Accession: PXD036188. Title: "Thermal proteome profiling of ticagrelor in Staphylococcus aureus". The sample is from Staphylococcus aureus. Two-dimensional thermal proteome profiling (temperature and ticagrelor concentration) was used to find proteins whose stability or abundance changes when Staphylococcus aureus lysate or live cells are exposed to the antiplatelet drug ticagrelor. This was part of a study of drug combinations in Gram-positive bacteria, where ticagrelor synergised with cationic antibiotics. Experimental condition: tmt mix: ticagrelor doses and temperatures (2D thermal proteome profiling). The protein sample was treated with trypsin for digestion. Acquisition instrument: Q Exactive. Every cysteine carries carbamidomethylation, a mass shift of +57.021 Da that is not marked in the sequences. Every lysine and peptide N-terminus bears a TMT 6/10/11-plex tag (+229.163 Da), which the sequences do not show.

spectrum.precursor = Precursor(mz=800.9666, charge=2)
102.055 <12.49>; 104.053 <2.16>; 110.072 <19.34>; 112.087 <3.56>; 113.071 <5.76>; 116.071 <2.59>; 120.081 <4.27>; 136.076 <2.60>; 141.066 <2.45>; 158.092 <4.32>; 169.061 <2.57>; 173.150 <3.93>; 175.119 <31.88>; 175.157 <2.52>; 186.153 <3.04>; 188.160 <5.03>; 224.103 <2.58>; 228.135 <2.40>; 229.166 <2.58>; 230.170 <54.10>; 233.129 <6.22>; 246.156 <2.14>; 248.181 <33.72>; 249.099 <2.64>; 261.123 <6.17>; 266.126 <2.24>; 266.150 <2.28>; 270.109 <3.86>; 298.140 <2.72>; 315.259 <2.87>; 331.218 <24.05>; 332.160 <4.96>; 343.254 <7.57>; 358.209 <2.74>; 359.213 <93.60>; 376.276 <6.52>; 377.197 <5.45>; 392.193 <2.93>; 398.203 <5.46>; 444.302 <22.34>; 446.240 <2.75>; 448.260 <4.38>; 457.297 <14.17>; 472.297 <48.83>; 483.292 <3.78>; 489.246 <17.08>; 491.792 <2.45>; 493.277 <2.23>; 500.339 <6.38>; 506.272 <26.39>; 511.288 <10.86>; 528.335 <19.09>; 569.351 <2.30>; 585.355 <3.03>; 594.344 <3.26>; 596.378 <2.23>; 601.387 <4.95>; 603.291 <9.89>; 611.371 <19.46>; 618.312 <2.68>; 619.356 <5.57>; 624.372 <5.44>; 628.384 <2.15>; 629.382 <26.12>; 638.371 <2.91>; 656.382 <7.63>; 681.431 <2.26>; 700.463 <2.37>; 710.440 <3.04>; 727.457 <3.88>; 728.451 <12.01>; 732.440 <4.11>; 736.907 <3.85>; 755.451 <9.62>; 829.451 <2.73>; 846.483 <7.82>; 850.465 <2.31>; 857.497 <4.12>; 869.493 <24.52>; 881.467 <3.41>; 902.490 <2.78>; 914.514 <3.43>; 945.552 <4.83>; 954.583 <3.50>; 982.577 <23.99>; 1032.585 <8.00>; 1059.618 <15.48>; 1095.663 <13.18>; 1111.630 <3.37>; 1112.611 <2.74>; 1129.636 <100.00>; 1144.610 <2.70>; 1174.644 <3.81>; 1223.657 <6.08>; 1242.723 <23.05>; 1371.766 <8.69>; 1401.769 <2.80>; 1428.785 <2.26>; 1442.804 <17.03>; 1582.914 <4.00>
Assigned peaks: 1129.636 = y10 | 359.213 = b1 | 230.170 = tag ion | 472.297 = b2 | 175.119 = y1 | 506.272 = y4 | 869.493 = b6 | 331.218 = a1 | 982.577 = b7 | 1242.723 = y11 | 444.302 = a2 | 489.246 = y4-NH3 | 1095.663 = b8 | 102.055 = Imm-E | 511.288 = PSVNL internal | 755.451 = b5 | 1032.585 = y9 | 846.483 = y7 | 656.382 = b4 | 233.129 = PY-CO internal | 261.123 = PY internal | 619.356 = y5 | 398.203 = PSVN internal | 624.372 = PSVNLI internal | 332.160 = PYA internal | 945.552 = y8 | 158.092 = y1-NH3 | 732.440 = y6 | 727.457 = a5 | 112.087 = Imm-R-NH3 | 954.583 = a7 | 1111.630 = y10-H2O | 392.193 = y3-NH3 | 638.371 = b4-H2O | 358.209 = y6-NH3^2 | 1112.611 = y10-NH3 | 829.451 = y7-NH3 | 136.076 = Imm-Y | 228.135 = NL internal | 569.351 = b3 | 628.384 = a4 | 246.156 = y2
Peptide call: EIPSVNLIPYAR
Conf.: 99%
Modified residues: only the fixed ones
Calculated monoisotopic mass: 1599.9187 Da
Precursor mass error: -0.1 ppm
Share of listed intensity explained: 64%
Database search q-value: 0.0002
Residues whose order the peaks leave open: P9-Y10